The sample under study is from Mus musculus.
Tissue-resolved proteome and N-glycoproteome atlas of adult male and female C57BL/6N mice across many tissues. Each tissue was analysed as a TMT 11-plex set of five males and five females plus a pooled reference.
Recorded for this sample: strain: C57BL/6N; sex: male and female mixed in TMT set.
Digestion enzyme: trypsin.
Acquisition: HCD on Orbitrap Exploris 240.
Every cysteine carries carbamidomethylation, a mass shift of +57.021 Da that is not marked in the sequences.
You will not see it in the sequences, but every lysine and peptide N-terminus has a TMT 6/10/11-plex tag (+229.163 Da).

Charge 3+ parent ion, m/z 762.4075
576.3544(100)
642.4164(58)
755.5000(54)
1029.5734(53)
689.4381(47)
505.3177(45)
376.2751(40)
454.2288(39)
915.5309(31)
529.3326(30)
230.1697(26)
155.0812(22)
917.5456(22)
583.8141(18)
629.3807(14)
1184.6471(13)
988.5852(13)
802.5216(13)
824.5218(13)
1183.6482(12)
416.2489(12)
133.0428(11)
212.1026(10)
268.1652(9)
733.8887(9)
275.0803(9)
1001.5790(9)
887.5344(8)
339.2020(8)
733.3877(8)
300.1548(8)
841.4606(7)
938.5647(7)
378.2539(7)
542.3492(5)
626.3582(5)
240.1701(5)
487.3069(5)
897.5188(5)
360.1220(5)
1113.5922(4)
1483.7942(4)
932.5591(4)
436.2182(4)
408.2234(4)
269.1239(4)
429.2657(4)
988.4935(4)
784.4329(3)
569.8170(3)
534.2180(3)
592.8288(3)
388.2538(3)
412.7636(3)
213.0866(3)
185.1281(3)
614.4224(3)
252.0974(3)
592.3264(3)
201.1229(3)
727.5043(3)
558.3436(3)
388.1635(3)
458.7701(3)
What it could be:
#1 QALSPDM[Oxidation]LATDLAYYLVR	90%
Theoretical neutral mass: 2284.1976 Da; Backbone bonds with an ion: 8 of 17; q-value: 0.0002; Protein match: Argininosuccinate lyase (Asl, Q91YI0); Protein positions: 362-379; Organism: Mus musculus; Precursor neutral mass: 2284.201 Da; Order taken from the database: Q1-A2, P5-D6, L8-A9, T10-D11, A13-R18
Marked peaks: tag ion 230.1697, b2 429.2657, b3 542.3492, y10-H2O^2 583.8141, b4 629.3807, y6 784.4329, b6 841.4606, y7 897.5188, b7 988.4935, y9 1113.5922
Likely co-fragmented peptide: WLLLCNPGLADLIAEK/3 at m/z 762.11, with y1 376.2751, y2 505.3177, b2 529.3326, y3 576.3544, b3 642.4164, y4 689.4381, b4 755.5000, y5 802.5216, b5 915.5309, y6 917.5456, y7 988.5852, b6 1029.5734, b8 1183.6482